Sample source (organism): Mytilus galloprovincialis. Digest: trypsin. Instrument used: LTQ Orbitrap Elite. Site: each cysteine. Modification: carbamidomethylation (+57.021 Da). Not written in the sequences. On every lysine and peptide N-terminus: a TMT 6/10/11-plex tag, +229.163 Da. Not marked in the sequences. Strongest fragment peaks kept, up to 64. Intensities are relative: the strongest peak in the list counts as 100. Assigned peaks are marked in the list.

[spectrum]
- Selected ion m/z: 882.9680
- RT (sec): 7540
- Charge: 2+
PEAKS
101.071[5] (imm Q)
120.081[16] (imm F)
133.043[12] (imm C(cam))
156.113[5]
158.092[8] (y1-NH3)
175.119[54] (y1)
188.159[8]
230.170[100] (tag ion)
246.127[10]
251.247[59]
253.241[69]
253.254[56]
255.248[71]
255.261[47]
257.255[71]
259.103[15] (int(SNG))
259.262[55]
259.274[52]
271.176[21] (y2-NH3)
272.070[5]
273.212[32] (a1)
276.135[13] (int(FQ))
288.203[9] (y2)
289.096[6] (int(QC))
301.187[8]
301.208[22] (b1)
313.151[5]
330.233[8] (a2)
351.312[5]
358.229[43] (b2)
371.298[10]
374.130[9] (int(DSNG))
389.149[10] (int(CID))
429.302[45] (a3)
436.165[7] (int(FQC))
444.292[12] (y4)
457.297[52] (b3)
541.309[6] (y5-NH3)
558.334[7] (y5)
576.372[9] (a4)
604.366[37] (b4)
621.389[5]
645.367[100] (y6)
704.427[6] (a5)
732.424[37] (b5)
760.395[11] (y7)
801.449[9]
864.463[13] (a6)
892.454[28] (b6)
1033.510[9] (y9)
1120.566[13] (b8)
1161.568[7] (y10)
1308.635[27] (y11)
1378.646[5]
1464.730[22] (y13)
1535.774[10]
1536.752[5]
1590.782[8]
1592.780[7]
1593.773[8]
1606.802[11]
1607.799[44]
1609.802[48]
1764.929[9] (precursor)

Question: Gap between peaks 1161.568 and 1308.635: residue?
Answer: Observed difference: 147.067. Matching residue: phenylalanine (F). Residue mass: 147.068.

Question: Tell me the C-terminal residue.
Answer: That is arginine (R).

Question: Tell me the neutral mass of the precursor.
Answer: It comes to 1763.921 Da, via (m/z − 1.00728) × 2.

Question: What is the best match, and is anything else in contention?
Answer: AGVFQCIDSNGVIR
Conf.: 99%
Alternative assignments: none close

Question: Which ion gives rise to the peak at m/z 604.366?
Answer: The peak at m/z 604.366 comes from b4, that is, the first 4 residues (AGVF), charge 1+.

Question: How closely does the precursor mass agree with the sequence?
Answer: With a calculated m/z of 882.9668, the error comes to +1.3 ppm.

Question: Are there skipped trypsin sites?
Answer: It has none.